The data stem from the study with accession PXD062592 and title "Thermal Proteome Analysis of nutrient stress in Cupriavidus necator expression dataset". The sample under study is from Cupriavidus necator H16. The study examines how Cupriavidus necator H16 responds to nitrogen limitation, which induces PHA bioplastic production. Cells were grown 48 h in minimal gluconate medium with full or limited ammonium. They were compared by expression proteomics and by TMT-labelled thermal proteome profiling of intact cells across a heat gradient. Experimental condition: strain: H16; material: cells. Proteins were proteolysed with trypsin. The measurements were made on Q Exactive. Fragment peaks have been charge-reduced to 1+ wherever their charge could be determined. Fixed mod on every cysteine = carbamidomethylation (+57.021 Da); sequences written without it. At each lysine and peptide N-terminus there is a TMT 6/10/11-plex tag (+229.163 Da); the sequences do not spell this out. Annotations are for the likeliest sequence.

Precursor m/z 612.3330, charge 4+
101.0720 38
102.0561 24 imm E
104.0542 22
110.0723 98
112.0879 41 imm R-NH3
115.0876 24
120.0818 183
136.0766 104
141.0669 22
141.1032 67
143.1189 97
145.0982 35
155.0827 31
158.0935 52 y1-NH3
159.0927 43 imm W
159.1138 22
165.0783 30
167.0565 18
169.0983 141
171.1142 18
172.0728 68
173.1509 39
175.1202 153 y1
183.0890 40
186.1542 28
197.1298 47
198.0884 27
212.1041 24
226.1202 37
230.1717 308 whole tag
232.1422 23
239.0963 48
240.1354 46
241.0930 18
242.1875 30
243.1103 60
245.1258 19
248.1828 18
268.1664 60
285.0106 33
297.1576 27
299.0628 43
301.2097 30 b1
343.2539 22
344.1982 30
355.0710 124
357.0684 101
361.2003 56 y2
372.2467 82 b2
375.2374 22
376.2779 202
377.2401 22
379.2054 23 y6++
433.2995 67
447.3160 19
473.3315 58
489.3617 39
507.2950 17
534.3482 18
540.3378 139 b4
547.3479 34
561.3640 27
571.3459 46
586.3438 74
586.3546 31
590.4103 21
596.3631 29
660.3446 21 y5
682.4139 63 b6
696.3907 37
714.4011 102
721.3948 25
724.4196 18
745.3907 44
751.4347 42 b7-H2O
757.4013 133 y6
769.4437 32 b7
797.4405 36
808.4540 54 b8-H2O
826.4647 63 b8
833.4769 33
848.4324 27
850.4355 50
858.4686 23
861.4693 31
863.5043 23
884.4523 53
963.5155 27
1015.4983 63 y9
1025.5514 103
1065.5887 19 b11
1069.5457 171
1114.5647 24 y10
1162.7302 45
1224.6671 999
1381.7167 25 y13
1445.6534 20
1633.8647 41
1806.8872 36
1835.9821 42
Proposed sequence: AAPAAASGPAAPAVVGSNPAVEWR
Est. probability: 99%
Intensity explained: 24%
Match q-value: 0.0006
Protein match: ABC transporter substrate-binding protein (H16_A3688, Q0K5H6)
Observed mass: 2445.303 Da